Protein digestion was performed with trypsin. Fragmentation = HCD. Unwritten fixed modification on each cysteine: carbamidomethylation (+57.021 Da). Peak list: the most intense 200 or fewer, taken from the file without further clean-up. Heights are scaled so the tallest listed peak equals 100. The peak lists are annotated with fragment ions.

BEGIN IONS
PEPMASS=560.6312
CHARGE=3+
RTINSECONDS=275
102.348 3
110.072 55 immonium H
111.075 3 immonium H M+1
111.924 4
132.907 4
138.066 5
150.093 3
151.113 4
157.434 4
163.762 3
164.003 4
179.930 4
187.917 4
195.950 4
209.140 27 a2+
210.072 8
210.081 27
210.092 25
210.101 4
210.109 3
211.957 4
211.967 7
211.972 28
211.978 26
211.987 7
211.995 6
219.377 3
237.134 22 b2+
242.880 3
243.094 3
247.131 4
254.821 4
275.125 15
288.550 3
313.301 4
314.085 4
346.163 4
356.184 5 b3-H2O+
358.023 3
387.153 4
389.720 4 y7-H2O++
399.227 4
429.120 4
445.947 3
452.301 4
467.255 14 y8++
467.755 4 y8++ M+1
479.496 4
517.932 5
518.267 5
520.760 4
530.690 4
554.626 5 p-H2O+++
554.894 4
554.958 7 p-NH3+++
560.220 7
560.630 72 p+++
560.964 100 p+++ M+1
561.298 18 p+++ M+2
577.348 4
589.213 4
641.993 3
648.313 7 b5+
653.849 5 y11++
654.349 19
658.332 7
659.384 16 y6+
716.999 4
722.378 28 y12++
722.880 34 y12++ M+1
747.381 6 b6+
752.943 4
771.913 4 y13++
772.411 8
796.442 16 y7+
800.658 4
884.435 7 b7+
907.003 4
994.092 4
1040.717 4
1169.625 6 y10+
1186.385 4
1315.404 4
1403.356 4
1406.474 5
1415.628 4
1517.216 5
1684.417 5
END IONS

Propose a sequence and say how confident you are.
HVHHHVHHSTARPK [very high, 99%]

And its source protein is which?
Axin-1 (AXIN1, O15169), residues 534 to 547.

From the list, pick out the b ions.
b2, b5, b6 and b7.

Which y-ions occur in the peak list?
y6, y7, y8, y10, y11, y12 and y13.

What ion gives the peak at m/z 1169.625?
The m/z 1169.625 peak is y10+, meaning the last 10 residues (HVHHSTARPK), charge 1+.